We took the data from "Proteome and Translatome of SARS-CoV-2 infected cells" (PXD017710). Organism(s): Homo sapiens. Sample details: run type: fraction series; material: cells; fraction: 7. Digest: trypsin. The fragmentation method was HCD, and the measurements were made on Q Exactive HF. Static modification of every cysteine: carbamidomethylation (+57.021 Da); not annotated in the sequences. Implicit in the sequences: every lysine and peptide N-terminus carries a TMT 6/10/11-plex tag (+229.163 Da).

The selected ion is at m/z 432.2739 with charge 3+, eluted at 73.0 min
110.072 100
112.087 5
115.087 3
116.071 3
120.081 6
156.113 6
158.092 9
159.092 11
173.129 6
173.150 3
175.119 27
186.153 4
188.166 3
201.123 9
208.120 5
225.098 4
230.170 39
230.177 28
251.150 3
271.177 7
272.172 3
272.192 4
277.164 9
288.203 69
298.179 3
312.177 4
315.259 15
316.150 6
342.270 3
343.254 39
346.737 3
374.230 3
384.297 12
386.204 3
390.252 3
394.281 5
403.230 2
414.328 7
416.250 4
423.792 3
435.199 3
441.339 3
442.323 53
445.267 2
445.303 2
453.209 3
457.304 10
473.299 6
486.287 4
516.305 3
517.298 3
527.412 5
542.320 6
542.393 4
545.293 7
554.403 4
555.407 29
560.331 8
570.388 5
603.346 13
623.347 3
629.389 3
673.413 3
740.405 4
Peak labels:
* 175.119 = y1
* 288.203 = y2
* 403.230 = y3
* 603.346 = y5
* 740.405 = y6
* 343.254 = b1
* 442.323 = b2
* 555.407 = b3
* 346.737 = b4²⁺
* 390.252 = b5²⁺
* 158.092 = y1-NH3
* 271.177 = y2-NH3
* 386.204 = y3-NH3
* 315.259 = a1
* 414.328 = a2
* 527.412 = a3
* 173.129 = int SL-CO
* 201.123 = int SL
* 225.098 = int HS
* 251.150 = int LH
* 316.150 = int SLD
* 453.209 = int HSLD
* 110.072 = imm(H)
* 112.087 = imm(R-NH3)
* 230.170 = whole tag
Rank 1: IVLHSLDLR
Probability: 99%
Formula: C56[13C]4H104N15[15N]O15; Monoisotopic mass: 1293.7972 Da; Mass error: +2.1 ppm; Intensity explained: 70%; Bond coverage: 8 of 8; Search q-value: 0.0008; Protein match: tRNA (guanine(26)-N(2))-dimethyltransferase (TRMT1, Q9NXH9); Protein's organism: Homo sapiens; Observed mass: 1293.800 Da